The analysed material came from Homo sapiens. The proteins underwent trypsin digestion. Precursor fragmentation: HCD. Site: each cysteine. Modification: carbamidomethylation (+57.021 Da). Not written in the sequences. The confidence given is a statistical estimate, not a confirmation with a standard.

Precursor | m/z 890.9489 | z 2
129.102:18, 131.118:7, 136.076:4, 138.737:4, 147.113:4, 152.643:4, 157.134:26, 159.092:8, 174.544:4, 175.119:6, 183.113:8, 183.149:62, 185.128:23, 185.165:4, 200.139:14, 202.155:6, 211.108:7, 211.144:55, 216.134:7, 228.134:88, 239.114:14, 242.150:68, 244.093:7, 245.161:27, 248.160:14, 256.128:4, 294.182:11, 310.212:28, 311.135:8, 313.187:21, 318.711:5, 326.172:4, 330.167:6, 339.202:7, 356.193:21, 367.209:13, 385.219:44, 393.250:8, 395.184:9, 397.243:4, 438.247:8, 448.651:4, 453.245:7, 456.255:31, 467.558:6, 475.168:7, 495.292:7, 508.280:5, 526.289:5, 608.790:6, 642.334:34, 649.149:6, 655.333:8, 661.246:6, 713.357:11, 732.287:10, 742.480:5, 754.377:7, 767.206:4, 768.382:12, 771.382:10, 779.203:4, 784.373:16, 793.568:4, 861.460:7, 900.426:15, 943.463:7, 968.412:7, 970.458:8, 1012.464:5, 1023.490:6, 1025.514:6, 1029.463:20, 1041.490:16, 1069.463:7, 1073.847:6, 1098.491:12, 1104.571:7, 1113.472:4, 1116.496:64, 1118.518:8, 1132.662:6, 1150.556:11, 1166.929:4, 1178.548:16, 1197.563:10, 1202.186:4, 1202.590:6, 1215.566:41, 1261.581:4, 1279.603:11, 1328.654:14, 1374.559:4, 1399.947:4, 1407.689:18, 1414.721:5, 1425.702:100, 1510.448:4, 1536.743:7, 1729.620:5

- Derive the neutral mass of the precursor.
  1779.883 Da, obtained as 2 × (m/z − 1.00728).

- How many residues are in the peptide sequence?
  The peptide is 15 residues long.

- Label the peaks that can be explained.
  147.113 = y1, 248.160 = y2, 385.219 = y3, 456.255 = y4, 642.334 = y5, 771.382 = y6, 900.426 = y7, 1029.463 = y8, 1116.496 = y9, 1215.566 = y10, 1328.654 = y11, 1425.702 = y12, 713.357 = y12²⁺, 228.134 = b2, 356.193 = b3, 453.245 = b4, 129.102 = y1-H2O, 367.209 = y3-H2O, 438.247 = y4-H2O, 1098.491 = y9-H2O, 1197.563 = y10-H2O, 1407.689 = y12-H2O, 1536.743 = y13-NH3, 768.382 = y13-H2O²⁺, 200.139 = a2, 183.149 = int(PI-CO), 211.144 = int(PI), 239.114 = int(HT), 242.150 = int(LQ), 310.212 = int(PIV), 339.202 = int(LQP), 395.184 = int(WAH), 397.243 = int(PIVS), 475.168 = int(SEEE), 526.289 = int(PIVSE), 655.333 = int(PIVSEE), 159.092 = Imm-W

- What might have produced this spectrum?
  [+43.0058]-ALQPIVSEEEWAHTK - confident

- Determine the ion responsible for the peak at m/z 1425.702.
  The annotation at m/z 1425.702 is y12, which stands for the last 12 residues (PIVSEEEWAHTK), charge 1+.

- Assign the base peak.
  It is y12 at m/z 1425.702: the last 12 residues (PIVSEEEWAHTK), charge 1+.

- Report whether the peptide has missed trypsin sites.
  Zero.

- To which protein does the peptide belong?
  Carnitine O-acetyltransferase (CRAT, P43155), residues 53 to 67.